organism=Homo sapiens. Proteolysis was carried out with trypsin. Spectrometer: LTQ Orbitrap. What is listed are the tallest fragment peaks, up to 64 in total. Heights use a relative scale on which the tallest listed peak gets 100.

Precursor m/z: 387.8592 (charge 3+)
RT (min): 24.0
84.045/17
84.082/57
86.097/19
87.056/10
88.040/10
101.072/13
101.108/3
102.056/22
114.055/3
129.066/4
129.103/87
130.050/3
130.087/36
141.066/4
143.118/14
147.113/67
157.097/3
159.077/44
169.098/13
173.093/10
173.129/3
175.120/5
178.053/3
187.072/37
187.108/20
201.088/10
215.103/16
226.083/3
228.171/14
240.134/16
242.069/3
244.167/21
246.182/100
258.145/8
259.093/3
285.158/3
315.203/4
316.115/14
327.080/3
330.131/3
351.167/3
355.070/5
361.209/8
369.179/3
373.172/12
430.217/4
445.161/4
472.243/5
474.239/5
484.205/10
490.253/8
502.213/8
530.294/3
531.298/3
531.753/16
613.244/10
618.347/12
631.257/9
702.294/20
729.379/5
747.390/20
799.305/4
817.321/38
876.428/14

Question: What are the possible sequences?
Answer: VDAEEKEDVK (very strong, 99%)

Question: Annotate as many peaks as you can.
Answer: y1 = 147.113 | y2 = 246.182 | y3 = 361.209 | y4 = 490.253 | y5 = 618.347 | y6 = 747.390 | y7 = 876.428 | y8 2+ = 474.239 | y9 2+ = 531.753 | b2 = 215.103 | y1-H2O = 129.103 | y1-NH3 = 130.087 | y2-H2O = 228.171 | y4-H2O = 472.243 | y6-H2O = 729.379 | a2 = 187.108 | a3 = 258.145 | internal DAE = 316.115 | internal AEE = 330.131 | internal KED = 373.172 | internal DAEE = 445.161 | internal EKED = 502.213 | imm E-H2O = 84.045 | imm K-NH3 = 84.082 | imm D = 88.040 | imm K = 101.108 | imm E = 102.056

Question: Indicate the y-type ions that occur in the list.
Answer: y1, y2, y3, y4, y5, y6, y7, y8 and y9.

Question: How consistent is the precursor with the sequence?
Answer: The calculated m/z equals 387.8593; accordingly, the error equals -0.3 ppm.